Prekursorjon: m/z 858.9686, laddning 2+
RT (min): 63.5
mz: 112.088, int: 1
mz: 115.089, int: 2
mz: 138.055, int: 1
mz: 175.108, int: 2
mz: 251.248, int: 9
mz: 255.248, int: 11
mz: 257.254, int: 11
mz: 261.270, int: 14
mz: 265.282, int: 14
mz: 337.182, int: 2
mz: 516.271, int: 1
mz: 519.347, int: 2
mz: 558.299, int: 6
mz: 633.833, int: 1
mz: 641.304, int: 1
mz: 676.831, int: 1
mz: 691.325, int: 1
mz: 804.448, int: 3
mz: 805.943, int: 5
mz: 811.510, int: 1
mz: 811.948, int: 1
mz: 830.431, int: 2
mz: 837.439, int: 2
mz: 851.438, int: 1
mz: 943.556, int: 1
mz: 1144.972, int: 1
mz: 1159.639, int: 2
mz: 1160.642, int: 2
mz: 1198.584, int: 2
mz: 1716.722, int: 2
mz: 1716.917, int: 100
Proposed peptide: [TMTpro]-TLPQAQTDPAQSR
Posterior probability: 90%
Modifications: a TMTpro tag on the N-terminus; Calculated mass: 1715.9127 Da; Share of listed intensity explained: 56%; Bond coverage: 3 of 12; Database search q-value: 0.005; Neutral mass: 1715.923 Da; Residues the ladder does not order: T1-L2, P3-Q6, T7-D8, P9-R13
Interpreted peaks:
- p, 1716.917
- y5, 558.299
- b2, 519.347
- y11, 1198.584
- b8 isotope, 1160.642
- b8, 1159.639
- imm(R-NH3), 112.088
- b6, 943.556

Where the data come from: Taxon: Cricetulus griseus. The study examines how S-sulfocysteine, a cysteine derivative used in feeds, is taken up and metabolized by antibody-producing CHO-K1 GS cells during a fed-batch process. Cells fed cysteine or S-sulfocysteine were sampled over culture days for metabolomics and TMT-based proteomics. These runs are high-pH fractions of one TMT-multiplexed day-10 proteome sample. Sample details: run type: fraction series; strain: CHO-K1 GS; material: cells; extract: tryptic peptides, high pH reversed-phase fraction; fraction: fraction 2. The proteins underwent trypsin digestion. Tandem mass spectra were obtained on timsTOF Pro.